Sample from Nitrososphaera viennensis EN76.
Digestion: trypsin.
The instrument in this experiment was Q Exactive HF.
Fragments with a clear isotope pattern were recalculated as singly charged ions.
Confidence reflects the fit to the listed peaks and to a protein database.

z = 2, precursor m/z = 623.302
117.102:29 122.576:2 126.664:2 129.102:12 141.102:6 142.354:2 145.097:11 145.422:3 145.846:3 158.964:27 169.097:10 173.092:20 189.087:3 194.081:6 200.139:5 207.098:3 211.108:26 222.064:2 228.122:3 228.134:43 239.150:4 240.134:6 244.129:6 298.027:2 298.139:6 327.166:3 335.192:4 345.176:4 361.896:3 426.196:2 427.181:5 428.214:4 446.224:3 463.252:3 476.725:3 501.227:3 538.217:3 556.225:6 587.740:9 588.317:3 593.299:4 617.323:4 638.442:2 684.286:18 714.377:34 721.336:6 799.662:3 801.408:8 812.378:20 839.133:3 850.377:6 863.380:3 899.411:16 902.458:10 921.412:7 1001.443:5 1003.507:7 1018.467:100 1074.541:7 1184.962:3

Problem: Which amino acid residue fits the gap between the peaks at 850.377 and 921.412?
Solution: The interval measures 71.035 and matches alanine (A), residue mass 71.037.

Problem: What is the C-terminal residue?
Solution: T (threonine).

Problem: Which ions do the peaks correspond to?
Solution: 189.09: y2-H2O+, 200.14: a2+, 207.10: y2+, 211.11: b2-NH3+, 228.13: b2+, 298.14: internal PAE, 335.19: y3+, 426.20: internal QPAE, 427.18: internal PAEE, 446.22: y4-NH3+, 463.25: y4+, 501.23: y9-NH3++, 556.23: internal PAEEE, 684.29: internal PAEEEQ, 721.34: y6+, 850.38: y7+, 921.41: y8+, 1001.44: y9-NH3+, 1018.47: y9+

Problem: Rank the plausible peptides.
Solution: VQPAEEEQKST, probability 0.99

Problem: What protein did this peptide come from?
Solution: Uncharacterized protein (NVIE_018530, A0A060HKV0), residues 86 to 96.